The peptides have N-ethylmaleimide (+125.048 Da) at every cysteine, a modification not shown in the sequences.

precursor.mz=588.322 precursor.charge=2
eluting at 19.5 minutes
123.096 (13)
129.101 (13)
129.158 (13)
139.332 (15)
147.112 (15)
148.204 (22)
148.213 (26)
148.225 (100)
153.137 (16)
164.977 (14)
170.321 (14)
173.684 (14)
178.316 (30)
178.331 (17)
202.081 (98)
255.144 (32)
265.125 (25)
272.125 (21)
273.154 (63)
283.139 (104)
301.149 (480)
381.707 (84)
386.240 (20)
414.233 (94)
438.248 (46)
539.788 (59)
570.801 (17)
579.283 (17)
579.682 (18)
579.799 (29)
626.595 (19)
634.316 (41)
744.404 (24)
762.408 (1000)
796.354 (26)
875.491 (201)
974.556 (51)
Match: NSVIPSSTSRK
Est. probability: 90%
Also possible: none close
Modifications: none | Calculated monoisotopic mass: 1174.6306 Da | Share of listed intensity explained: 79% | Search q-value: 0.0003
Fragment matches: y1-H2O 129.10; y1 147.11; b2 202.08; int PSS 272.13; a3 273.15; b3-H2O 283.14; b3 301.15; y7++ 381.71; a4 386.24; b4 414.23; y8++ 438.25; y7 762.41; y8 875.49; y9 974.56

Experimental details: The study covers Yarrowia lipolytica and Rhodotorula toruloides. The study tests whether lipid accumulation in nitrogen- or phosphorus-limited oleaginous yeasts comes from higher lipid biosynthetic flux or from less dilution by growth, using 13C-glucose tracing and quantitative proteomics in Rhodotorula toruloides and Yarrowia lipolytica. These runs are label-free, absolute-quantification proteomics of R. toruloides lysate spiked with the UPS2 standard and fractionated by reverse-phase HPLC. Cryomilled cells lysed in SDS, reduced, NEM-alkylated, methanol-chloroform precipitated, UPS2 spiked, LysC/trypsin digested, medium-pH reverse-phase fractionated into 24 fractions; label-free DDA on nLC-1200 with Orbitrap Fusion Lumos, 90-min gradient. Sample details: strain: IFO0880; material: cells; method: label-free data-dependent acquisition, Orbitrap Fusion Lumos. The protease here was trypsin. Peptide fragmentation: HCD.